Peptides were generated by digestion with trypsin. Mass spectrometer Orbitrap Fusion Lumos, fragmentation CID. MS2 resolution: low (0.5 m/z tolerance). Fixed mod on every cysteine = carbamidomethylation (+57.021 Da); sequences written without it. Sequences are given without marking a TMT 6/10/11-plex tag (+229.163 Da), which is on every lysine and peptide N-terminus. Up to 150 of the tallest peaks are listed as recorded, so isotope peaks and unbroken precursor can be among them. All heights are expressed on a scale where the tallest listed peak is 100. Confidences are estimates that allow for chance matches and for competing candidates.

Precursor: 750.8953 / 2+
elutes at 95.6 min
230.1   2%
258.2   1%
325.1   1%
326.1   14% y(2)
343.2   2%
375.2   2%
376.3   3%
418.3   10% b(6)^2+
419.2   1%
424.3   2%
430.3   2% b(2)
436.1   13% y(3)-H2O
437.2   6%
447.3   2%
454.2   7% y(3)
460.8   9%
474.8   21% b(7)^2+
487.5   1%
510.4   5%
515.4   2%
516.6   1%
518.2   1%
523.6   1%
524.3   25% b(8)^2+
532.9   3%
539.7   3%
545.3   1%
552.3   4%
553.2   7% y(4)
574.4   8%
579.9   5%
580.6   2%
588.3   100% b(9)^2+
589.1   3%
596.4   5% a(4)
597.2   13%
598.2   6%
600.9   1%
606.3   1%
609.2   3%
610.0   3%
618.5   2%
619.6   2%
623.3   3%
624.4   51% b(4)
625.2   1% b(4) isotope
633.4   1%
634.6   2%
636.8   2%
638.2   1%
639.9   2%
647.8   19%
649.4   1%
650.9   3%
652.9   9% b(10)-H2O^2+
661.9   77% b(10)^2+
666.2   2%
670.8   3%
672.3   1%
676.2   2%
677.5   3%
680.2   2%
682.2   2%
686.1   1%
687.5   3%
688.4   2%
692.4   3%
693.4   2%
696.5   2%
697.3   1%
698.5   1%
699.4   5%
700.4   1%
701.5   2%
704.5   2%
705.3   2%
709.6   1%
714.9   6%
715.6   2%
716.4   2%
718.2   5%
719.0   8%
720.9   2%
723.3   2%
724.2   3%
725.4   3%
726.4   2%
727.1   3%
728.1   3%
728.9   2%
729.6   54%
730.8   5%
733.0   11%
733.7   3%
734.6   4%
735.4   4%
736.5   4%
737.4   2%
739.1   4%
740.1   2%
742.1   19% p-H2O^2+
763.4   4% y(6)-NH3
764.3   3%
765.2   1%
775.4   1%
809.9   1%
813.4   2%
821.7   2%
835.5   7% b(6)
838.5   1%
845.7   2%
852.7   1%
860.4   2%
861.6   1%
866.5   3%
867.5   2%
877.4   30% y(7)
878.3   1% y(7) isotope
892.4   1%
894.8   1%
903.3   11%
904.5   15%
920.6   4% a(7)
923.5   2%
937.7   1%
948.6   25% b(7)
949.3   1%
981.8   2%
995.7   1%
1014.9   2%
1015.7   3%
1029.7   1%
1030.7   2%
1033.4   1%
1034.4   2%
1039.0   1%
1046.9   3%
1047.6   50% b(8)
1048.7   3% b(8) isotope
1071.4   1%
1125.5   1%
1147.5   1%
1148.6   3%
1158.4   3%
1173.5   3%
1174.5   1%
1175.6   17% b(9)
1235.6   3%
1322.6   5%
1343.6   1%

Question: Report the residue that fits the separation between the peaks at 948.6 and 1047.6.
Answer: The spacing of 99.0 matches valine (V), whose residue mass is 99.1.

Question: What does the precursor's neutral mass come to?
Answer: (m/z − 1.00728) × 2 = 1499.776 Da.

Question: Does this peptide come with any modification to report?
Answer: None.

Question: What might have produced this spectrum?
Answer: LSGHPNIVQFC
Match probability: 99%